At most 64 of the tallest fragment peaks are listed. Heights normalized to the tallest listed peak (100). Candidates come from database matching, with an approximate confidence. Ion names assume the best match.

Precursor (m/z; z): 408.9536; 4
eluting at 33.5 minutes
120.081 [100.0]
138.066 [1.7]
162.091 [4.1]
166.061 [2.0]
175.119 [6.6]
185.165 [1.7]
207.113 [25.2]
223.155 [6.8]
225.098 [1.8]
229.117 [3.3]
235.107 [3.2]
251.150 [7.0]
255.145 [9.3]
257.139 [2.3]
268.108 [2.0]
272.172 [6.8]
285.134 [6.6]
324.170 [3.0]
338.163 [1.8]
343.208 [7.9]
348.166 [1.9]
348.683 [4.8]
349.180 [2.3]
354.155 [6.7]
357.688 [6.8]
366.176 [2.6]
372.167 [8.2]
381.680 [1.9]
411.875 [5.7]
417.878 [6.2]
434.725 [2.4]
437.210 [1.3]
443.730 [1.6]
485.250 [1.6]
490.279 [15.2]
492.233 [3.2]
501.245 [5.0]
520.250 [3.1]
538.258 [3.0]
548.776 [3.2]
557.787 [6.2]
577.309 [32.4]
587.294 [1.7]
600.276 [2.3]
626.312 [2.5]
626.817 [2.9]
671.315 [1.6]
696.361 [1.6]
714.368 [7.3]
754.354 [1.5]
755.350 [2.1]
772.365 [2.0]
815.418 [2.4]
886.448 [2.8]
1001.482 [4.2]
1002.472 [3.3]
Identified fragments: 120.081 immonium F; 175.119 y1; 207.113 a2; 223.155 int HL-CO; 225.098 int HS; 229.117 int LD; 235.107 b2; 251.150 int HL; 255.145 y2-NH3; 257.139 int FH-CO; 272.172 y2; 285.134 int FH; 343.208 y3; 348.683 y6-H2O(2+); 354.155 int SFH-H2O; 357.688 y6(2+); 366.176 int HLD; 372.167 int SFH; 417.878 y11(3+); 434.725 y8-H2O(2+); 443.730 y8(2+); 485.250 int SFHL; 490.279 y4; 492.233 y9-H2O(2+); 501.245 y9(2+); 548.776 y10-H2O(2+); 557.787 y10(2+); 577.309 y5; 626.312 y11(2+); 626.817 y11(2+)+i; 696.361 y6-H2O; 714.368 y6; 815.418 y7; 886.448 y8; 1001.482 y9
Suggested sequence: FSFHLDATHSFAPR
Conf.: near certain, 99%
Modifications: none
Precursor error: +0.5 ppm
Bonds covered: 12 of 13
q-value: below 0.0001
Species: Salmonella enterica

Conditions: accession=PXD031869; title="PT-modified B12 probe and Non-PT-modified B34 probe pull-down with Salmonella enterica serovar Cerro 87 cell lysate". Species: Salmonella enterica subsp. enterica serovar Cerro. The sample: strain: Cerro 87; material: cell lysate pull-down; medium: LB; treatment: PT-modified DNA probe B12 pull-down. For digestion, trypsin was used. Acquisition instrument: Q Exactive.